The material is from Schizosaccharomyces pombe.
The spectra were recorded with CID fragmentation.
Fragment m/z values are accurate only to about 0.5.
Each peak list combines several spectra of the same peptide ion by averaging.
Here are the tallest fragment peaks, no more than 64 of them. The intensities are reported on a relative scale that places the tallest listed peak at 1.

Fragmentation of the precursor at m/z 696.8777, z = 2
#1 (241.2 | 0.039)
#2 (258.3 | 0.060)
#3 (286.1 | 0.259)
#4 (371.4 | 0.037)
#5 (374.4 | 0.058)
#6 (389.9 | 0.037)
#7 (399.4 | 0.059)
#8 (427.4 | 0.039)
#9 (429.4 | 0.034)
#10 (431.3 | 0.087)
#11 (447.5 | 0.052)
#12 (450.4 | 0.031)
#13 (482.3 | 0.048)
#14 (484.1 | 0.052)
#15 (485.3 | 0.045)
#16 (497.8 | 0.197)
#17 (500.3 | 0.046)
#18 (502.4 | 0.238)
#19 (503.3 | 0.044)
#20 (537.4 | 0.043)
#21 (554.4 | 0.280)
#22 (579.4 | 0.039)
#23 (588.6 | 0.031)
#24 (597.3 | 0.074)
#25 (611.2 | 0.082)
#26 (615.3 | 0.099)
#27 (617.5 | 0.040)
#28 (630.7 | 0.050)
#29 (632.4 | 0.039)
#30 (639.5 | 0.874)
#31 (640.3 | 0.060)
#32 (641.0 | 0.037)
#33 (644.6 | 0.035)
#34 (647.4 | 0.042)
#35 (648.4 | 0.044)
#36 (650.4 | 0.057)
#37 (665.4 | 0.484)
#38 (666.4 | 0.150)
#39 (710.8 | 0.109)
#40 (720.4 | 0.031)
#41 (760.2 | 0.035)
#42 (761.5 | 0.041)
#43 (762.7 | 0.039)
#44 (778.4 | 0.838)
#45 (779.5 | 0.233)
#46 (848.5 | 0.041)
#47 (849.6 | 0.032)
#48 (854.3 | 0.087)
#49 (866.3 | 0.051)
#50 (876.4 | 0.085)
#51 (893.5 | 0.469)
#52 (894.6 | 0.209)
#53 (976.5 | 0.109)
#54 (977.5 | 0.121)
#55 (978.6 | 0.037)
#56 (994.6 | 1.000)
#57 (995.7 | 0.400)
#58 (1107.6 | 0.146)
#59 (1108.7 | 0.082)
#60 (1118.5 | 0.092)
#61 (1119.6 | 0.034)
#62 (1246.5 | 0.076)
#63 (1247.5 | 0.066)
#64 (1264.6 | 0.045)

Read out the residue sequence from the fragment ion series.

Precursor neutral mass is 1391.741 Da (m/z 696.8777, charge state 2+).

y ions: C-terminus first, starting mass water plus a proton (19.018):
y ion 431.3: +412.3 = a gap, left open
y ion 502.4: +71.1 = A
y ion 665.4: +163.0 = Y
y ion 778.4: +113.0 = L/I
y ion 893.5: +115.1 = D
y ion 994.6: +101.1 = T
y ion 1107.6: +113.0 = L/I
From the final y ion to the whole peptide (MH+): 285.1 = a gap, perhaps E + R, or V + W

We read the b series from the N-terminus, starting from a proton (1.007):
b ion 286.1: +285.1 = a gap, perhaps E + R, or V + W
b ion 500.3: +214.2 = a gap, perhaps D + V, or L/I + T
b ion 615.3: +115.0 = D
b ion 1118.5: +503.2 = a gap, left open
b ion 1246.5: +128.0 = K/Q
(MH+ - H2O) less the final b ion: 128.2 = K/Q

Given the precursor mass, the b ion at 1118.5 and the y ion at 431.3 break bonds that are 156.0 apart: R

Sequence with mass gaps: [285.1]LTDLYAR(K/Q)(K/Q). Leu and Ile weigh the same, so both are written L.

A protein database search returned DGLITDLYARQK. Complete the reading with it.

285.1: DGL, 285.132 by calculation
The peptide's calculated mass is 1391.741 Da.

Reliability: confident
Annotated peaks: 286.1: b(3), 389.9: y(6)++, 431.3: y(3), 482.3: b(5)-H2O, 497.8: y(8)++, 500.3: b(5), 502.4: y(4), 503.3: y(4) M+1, 554.4: y(9)++, 597.3: b(6)-H2O, 611.2: y(10)++, 615.3: b(6), 639.5: y(11)++, 647.4: y(5)-H2O, 648.4: y(5)-NH3, 665.4: y(5), 666.4: y(5) M+1, 761.5: y(6)-NH3, 778.4: y(6), 779.5: y(6) M+1, 876.4: y(7)-NH3, 893.5: y(7), 894.6: y(7) M+1, 976.5: y(8)-H2O, 977.5: y(8)-NH3, 978.6: y(8)-NH3 M+1, 994.6: y(8), 995.7: y(8) M+1, 1107.6: y(9), 1108.7: y(9) M+1, 1118.5: b(10), 1119.6: b(10) M+1, 1246.5: b(11), 1247.5: b(11) M+1